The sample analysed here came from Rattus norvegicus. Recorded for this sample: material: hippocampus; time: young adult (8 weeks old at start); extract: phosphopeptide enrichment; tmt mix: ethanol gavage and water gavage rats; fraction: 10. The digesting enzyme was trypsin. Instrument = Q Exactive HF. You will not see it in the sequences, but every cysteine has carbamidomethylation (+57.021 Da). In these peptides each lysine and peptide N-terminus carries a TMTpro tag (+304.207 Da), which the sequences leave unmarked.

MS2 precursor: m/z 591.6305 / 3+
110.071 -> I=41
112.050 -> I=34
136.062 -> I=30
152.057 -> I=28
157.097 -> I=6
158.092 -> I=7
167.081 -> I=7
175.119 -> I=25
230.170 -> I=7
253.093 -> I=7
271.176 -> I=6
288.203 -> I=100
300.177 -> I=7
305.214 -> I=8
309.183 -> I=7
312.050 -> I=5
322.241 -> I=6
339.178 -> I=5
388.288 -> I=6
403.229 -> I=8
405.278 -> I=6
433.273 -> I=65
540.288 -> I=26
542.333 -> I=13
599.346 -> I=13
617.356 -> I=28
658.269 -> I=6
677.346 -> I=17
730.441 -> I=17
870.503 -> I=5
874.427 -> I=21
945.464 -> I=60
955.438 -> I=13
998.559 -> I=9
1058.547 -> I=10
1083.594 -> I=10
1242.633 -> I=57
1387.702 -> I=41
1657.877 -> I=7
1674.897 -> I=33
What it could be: {"QPSIAS[Phospho]QHHDIR": "99%"}
Formula: C66[13C]7H119N22[15N]2O25P; Share of listed intensity explained: 72%; Cleavages seen: 8 of 11; Stretches of unproven order: P2-S3, A5-Q7
Fragment annotation: 110.071 = immonium H, 158.092 = y1-NH3, 175.119 = y1, 253.093 = internal HD, 271.176 = y2-NH3, 288.203 = y2, 305.214 = whole tag, 339.178 = y5²⁺, 403.229 = y3, 405.278 = a1, 433.273 = b1, 540.288 = y4, 599.346 = b3-H2O, 617.356 = b3, 677.346 = y5, 730.441 = b4, 870.503 = b6-H3PO4, 874.427 = y7-H3PO4, 945.464 = y8-H3PO4, 998.559 = b7-H3PO4, 1058.547 = y9-H3PO4, 1242.633 = y11-H3PO4, 1387.702 = b10-H3PO4